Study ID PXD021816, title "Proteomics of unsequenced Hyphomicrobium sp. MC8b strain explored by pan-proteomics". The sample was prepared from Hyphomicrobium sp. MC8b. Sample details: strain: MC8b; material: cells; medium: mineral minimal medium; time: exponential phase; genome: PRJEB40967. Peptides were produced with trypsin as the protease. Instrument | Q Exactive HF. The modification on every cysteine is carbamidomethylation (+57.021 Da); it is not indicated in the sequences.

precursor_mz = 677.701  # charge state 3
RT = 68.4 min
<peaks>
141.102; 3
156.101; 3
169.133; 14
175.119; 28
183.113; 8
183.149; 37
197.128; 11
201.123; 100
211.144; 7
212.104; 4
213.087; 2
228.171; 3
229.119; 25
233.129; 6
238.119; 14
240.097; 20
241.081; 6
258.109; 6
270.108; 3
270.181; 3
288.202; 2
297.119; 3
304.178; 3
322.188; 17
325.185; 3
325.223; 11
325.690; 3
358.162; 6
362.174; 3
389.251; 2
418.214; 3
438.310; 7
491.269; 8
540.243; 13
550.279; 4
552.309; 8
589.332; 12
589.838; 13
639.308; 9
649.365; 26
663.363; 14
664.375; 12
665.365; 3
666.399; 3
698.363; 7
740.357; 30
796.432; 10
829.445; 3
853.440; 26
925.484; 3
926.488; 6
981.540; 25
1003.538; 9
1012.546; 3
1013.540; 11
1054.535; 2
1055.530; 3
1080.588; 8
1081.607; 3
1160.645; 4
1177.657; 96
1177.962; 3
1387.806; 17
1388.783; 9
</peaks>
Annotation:
ion	m/z
internal PV-CO	169.13
y1	175.12
internal PI-CO	183.15
internal PV	197.13
a2	201.12
internal PI	211.14
internal VK	228.17
b2	229.12
internal EQ-H2O	240.10
internal EQ	258.11
internal PVK	325.22
b3	358.16
y6-NH3^2	362.17
y7-H2O^2	418.21
internal IPVK	438.31
y8^2	491.27
y4	540.24
y10^2	589.33
y10^2+i	589.84
y5	639.31
y6	740.36
y7	853.44
y8	981.54
y9	1080.59
b11-H2O	1160.65
y10	1177.66
y12	1387.81
Proposed peptide: DLEQGTPIPVKITVYSDR [probable, 90%]
Molecular formula: C90H147N23O30
Intensity explained: 70%
Bond coverage: 11 of 17
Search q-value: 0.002
Observed mass: 2030.081 Da